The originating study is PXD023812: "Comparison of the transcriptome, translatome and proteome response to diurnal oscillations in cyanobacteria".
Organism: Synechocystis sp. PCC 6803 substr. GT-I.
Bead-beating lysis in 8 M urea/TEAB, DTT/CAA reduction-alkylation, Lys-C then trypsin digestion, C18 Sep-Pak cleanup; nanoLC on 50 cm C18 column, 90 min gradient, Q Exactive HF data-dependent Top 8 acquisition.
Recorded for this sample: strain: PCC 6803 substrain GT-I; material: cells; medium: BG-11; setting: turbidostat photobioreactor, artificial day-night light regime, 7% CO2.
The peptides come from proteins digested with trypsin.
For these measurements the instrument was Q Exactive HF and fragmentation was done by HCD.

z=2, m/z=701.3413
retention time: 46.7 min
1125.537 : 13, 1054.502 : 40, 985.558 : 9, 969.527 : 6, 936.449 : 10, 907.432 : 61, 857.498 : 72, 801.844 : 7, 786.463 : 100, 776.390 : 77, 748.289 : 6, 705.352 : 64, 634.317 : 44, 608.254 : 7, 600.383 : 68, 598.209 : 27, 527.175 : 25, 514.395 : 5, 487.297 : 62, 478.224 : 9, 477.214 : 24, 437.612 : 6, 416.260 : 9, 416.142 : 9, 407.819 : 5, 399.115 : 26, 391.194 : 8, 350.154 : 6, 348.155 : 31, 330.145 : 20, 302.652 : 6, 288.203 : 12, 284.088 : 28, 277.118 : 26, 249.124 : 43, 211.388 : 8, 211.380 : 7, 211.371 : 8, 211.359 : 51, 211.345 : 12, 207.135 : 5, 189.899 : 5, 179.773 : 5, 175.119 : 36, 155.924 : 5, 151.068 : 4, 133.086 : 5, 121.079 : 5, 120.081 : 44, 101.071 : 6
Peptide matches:
- EGDDQAWLAQIR (99%)
Modified residues: none; Calculated mass: 1400.6684 Da; Mass error: -0.3 ppm; Explained intensity: 41%; Backbone bonds with an ion: 8 of 11; Protein match: UDP-N-acetylmuramoylalanine--D-glutamate ligase (murD, P73668); Species: Synechocystis sp.; Residues whose order the peaks leave open: E1-D4
Marked peaks:
1125.537 : 13 none, 1054.502 : 40 none, 985.558 : 9 y8, 969.527 : 6 none, 936.449 : 10 none, 907.432 : 61 none, 857.498 : 72 y7, 801.844 : 7 none, 786.463 : 100 y6, 776.390 : 77 none, 748.289 : 6 none, 705.352 : 64 none, 634.317 : 44 none, 608.254 : 7 none, 600.383 : 68 y5, 598.209 : 27 b6-H2O, 527.175 : 25 b5-H2O, 514.395 : 5 none, 487.297 : 62 y4, 478.224 : 9 none, 477.214 : 24 none, 437.612 : 6 none, 416.260 : 9 y3, 416.142 : 9 int(GDDQ), 407.819 : 5 none, 399.115 : 26 b4-H2O, 391.194 : 8 none, 350.154 : 6 none, 348.155 : 31 none, 330.145 : 20 none, 302.652 : 6 none, 288.203 : 12 y2, 284.088 : 28 b3-H2O, 277.118 : 26 none, 249.124 : 43 none, 211.388 : 8 none, 211.380 : 7 none, 211.371 : 8 none, 211.359 : 51 none, 211.345 : 12 none, 207.135 : 5 none, 189.899 : 5 none, 179.773 : 5 none, 175.119 : 36 y1, 155.924 : 5 none, 151.068 : 4 none, 133.086 : 5 none, 121.079 : 5 none, 120.081 : 44 none, 101.071 : 6 imm. Q